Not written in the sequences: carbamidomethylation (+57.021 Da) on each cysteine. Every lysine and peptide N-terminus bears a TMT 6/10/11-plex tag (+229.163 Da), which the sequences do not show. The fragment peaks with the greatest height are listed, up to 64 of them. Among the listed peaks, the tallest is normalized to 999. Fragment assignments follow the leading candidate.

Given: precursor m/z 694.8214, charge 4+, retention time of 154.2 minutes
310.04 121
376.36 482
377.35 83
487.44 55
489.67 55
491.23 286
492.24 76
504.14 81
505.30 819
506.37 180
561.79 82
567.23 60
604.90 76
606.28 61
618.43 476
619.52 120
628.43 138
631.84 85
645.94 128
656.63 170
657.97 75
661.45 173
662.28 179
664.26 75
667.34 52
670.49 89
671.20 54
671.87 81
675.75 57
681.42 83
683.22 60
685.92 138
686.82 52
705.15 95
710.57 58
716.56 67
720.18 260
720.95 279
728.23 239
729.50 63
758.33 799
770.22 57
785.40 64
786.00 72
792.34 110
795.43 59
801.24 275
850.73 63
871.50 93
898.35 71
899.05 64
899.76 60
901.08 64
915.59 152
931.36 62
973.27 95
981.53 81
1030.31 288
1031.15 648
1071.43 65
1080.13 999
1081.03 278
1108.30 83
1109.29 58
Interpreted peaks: 310.04: y3++ | 376.36: y1 | 377.35: y1 isotope | 505.30: y2 | 506.37: y2 isotope | 618.43: y3 | 619.52: y3 isotope | 670.49: precursor-H3PO4++++ | 728.23: b11++ | 792.34: b12++ | 915.59: b14++ | 973.27: b15++ | 981.53: b16-H3PO4++ | 1030.31: b16++ | 1080.13: b17++
What it could be:
* ES[Phospho]VVSGDDRAEEDMDDVLEK, weak, 50%
* ESVVS[Phospho]GDDRAEEDMDDVLEK, weak, 50%
Localization is not certain.
Protein's organism: Mus musculus
Neutral mass: 2775.256 Da

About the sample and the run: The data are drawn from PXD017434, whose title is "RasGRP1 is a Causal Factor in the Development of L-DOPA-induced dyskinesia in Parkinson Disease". The sample was taken from Mus musculus. Conditions of this sample: material: striatum; treatment: L-DOPA; extract: phosphopeptide enrichment (Fe-NTA). The digestion used trypsin. How were the spectra acquired? On Orbitrap Fusion, using CID. MS2 resolution: low (0.5 m/z tolerance).